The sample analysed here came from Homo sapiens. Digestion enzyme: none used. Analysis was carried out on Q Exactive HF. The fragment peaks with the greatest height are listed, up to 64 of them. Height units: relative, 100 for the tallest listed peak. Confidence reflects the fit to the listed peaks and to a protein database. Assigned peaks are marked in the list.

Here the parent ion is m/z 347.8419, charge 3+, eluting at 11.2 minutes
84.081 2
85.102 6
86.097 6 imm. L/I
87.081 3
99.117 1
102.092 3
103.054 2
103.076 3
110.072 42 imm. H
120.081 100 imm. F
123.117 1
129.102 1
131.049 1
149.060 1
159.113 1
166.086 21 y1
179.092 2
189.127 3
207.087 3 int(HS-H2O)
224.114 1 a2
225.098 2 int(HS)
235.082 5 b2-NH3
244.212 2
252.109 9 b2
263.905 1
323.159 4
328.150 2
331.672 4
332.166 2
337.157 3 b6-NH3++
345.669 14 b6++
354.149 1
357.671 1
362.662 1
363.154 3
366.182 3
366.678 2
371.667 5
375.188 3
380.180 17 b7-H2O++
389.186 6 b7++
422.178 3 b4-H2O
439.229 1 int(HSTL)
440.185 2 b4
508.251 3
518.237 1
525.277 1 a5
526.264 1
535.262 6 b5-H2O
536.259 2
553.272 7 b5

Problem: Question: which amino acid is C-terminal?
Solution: It is phenylalanine (F).

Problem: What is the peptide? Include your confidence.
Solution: NHSTLHSVF
Estimated confidence: confident, 99%
Not ruled out: -